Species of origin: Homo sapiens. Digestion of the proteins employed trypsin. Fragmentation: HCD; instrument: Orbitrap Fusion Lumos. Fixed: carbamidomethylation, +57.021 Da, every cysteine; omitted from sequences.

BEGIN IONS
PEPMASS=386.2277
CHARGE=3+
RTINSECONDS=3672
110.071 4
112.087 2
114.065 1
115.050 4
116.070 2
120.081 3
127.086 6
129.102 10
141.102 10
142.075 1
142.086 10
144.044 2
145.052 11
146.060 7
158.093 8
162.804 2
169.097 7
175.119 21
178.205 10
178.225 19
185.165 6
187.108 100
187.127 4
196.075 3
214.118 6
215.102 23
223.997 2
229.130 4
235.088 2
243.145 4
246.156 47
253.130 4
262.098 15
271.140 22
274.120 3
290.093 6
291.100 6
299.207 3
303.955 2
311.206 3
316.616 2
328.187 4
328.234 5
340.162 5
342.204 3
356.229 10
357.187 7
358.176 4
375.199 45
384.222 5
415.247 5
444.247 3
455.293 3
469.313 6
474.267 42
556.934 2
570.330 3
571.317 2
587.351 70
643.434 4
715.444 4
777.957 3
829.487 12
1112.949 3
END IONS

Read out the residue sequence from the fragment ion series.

The 3+ precursor at m/z 386.2277 corresponds to a neutral mass of 1155.661 Da.

The y ladder begins at 19.018 (water plus a proton) and is read from the C-terminus:
y1 175.119: +156.101 = R
y2 246.156: +71.037 = A
y3 375.199: +129.043 = E
y4 474.267: +99.068 = V
y5 587.351: +113.084 = L/I
y? 829.487: +242.136 = perhaps E + L/I, or K + N (order unknown)
Taking the last y ion from MH+ leaves 327.18 = unidentified residues

Reading from the N-terminal end, the b series starts at a proton (1.007):
b2 215.102: +214.095 = perhaps D + V (order unknown)
b3 328.187: +113.085 = L/I
b? 570.330: +242.143 = perhaps E + L/I, or K + N (order unknown)

The steps fix [gap 214.095]L[gap 242.143]LVEAR, where a mass stands for residues that they leave open. L is written for L/I.

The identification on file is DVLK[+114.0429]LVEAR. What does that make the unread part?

- DV: calculated 214.095, observed 214.095
- K[+114.0429]: calculated 242.138, observed 242.143
Peptide mass: 1155.661 Da (calculated).

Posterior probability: 0.99
Annotation:
mz,ion
187.108,a_2
587.351,y_5
246.156,y_2
375.199,y_3
474.267,y_4
215.102,b_2
175.119,y_1
829.487,y_6
356.229,LK[+114.0429] internal
158.093,y_1-NH3
357.187,y_3-H2O
469.313,LK[+114.0429]L internal
415.247,y_6++
328.234,LK[+114.0429]-CO internal
229.130,y_2-NH3
358.176,y_3-NH3
328.187,b_3
570.330,b_4
342.204,b_5++
112.087,immonium R-NH3